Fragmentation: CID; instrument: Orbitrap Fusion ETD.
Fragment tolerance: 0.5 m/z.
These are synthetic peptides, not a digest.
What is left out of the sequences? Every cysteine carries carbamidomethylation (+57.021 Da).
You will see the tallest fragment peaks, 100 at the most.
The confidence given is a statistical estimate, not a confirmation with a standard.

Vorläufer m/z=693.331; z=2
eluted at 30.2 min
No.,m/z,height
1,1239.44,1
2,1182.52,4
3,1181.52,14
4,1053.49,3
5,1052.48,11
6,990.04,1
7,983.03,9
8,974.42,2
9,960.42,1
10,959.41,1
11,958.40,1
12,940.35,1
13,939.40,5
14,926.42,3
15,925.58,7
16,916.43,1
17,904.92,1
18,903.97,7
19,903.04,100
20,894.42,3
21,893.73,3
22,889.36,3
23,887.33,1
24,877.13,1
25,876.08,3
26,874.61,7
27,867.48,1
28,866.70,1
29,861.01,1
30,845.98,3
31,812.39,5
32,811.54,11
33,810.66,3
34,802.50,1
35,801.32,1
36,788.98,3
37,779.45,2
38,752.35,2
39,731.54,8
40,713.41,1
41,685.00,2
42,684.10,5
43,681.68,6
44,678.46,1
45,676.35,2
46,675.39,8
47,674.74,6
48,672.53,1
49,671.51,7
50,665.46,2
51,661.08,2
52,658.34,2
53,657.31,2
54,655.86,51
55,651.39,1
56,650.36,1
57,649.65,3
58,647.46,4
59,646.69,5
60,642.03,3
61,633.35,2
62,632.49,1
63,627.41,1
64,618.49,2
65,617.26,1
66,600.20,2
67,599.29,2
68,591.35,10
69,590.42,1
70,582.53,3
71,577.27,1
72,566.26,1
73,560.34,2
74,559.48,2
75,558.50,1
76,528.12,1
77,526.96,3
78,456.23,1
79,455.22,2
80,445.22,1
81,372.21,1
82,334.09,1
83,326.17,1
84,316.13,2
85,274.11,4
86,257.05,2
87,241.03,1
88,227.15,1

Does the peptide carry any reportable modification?
Modifications to report: none.

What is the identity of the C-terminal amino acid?
Glycine, symbol G.

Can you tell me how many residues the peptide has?
Peptide length = 13 residues.

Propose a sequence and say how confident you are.
SALNLSHSELEEG (confident)

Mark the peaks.
b9 939.40, b10 1052.48, b11 1181.52, b11^2 591.35, b12^2 655.86, b9 iso1 940.35, b10 iso1 1053.49, b11 iso1 1182.52

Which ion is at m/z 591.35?
The peak at m/z 591.35 is the ion b11^2, which here means the first 11 residues (SALNLSHSELE), charge 2+.

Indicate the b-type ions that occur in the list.
b9, b10, b11 and b12.